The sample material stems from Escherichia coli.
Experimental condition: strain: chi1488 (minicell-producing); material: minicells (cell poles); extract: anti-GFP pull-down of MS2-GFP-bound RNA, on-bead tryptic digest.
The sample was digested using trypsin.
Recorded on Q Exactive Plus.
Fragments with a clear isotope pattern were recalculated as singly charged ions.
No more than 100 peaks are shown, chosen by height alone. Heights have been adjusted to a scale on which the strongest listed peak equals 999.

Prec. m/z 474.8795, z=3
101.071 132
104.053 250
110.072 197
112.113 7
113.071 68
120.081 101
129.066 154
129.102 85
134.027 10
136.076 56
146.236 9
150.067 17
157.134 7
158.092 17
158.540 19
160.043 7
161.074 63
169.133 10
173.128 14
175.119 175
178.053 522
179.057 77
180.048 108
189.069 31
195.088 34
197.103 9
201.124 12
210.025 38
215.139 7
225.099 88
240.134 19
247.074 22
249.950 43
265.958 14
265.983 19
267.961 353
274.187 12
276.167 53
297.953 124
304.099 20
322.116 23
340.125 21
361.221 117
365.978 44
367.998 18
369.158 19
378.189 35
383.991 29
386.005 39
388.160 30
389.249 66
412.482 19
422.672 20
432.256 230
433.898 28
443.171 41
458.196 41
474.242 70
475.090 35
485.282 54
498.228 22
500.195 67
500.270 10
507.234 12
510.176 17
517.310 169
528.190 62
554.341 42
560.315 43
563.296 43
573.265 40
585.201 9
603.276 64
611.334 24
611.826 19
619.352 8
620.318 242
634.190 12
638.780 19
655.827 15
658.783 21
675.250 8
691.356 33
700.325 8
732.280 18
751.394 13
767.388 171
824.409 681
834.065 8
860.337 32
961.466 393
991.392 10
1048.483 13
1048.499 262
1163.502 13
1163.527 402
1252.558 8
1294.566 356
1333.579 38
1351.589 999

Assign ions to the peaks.
y1 +R (175.119), y2 +V (274.187), y3 +S (361.221), y4 +A (432.256), y5 +M (563.296), y6 +G (620.318), y7 +F (767.388), y8 +G (824.409), y9 +H (961.466), y10 +S (1048.499), y11 +D (1163.527), y12 +M (1294.566), y13 +G (1351.589), b2 +AG (129.066), b9 (860.337), y1-17 (158.092), y11-18(2+) (573.265), y12-18(2+) (638.780), y13-18 (1333.579), a2 (101.071), int(GM-28) (161.074), int(GM) (189.069), int(HG) (195.088), int(SH-28) (197.103), int(SH) (225.099), int(MD) (247.074), int(GMD) (304.099), int(DSH-18) (322.116), int(DSH) (340.125), imm(M) (104.053), imm(H) (110.072), imm(F) (120.081)

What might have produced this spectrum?
* AGMDSHGFGMASVR: 0.99

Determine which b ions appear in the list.
b2 and b9.

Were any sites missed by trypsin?
The peptide contains none.